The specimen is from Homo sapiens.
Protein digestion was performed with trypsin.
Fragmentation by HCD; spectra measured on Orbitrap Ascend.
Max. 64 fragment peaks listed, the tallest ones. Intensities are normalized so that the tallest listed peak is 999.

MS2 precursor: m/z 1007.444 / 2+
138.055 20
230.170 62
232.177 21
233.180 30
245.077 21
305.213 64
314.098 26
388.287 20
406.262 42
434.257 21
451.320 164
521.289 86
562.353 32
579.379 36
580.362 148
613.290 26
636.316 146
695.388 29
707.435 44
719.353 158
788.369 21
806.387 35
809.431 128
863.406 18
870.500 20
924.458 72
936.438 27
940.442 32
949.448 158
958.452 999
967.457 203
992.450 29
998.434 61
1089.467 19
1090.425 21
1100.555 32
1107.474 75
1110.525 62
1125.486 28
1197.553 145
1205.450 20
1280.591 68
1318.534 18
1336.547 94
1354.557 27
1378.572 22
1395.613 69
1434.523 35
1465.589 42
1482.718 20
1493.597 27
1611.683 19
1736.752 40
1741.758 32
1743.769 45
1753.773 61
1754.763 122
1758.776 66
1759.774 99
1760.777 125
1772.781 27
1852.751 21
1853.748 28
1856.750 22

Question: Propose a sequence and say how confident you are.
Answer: [TMTpro]-TDDT[Phospho]SGEDNDEK[TMTpro] [probable, 90%] / [TMTpro]-TDDTS[Phospho]GEDNDEK[TMTpro] [outside chance, 10%]

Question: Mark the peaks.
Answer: 245.077 ED internal, 305.213 whole tag, 406.262 b1, 451.320 y1, 521.289 b2, 562.353 y2-H2O, 580.362 y2, 636.316 b3, 695.388 y3, 719.353 b4-H3PO4, 806.387 b5-H3PO4, 809.431 y4, 863.406 b6-H3PO4, 924.458 y5, 958.452 precursor-H3PO4(2+), 992.450 b7-H3PO4, 998.434 precursor-H2O(2+), 1090.425 b7, 1107.474 b8-H3PO4, 1110.525 y7, 1197.553 y8, 1205.450 b8, 1280.591 y9-H3PO4, 1336.547 b10-H3PO4, 1378.572 y9, 1395.613 y10-H3PO4, 1434.523 b10, 1465.589 b11-H3PO4, 1493.597 y10

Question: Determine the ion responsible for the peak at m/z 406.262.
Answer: The signal at m/z 406.262 is annotated b1: the first residue (T), charge 1+.

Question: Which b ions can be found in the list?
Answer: b1, b2, b3, b7, b8 and b10.

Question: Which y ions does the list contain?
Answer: y1, y2, y3, y4, y5, y7, y8, y9 and y10.

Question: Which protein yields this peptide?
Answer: Nuclear receptor corepressor 2 (NCOR2, Q9Y618), residues 550 to 561.